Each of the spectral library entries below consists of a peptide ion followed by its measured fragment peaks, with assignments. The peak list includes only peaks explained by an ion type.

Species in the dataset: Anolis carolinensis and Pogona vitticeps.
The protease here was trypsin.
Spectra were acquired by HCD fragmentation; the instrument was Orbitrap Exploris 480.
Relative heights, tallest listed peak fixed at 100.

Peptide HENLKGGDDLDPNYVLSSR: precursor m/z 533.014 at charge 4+
(110.072 23.6) imm H
(136.076 84.3) imm Y
(158.093 7.4) y1-NH3+
(175.120 13.9) y1+
(212.104 20.7) PN internal
(267.111 11.7) b2+
(349.184 31.2) y3+
(462.270 100.0) y4+
(483.718 13.5) b9++
(494.239 7.8) b4+
(561.340 35.4) y5+
(597.775 85.0) b11++
(622.323 9.4) b5+
(703.322 32.0) b13++
(724.405 14.4) y6+
(838.432 8.5) y7+
(1194.537 9.5) b11+
(1195.530 10.3) b11+ iso1
How sure: firm, 99%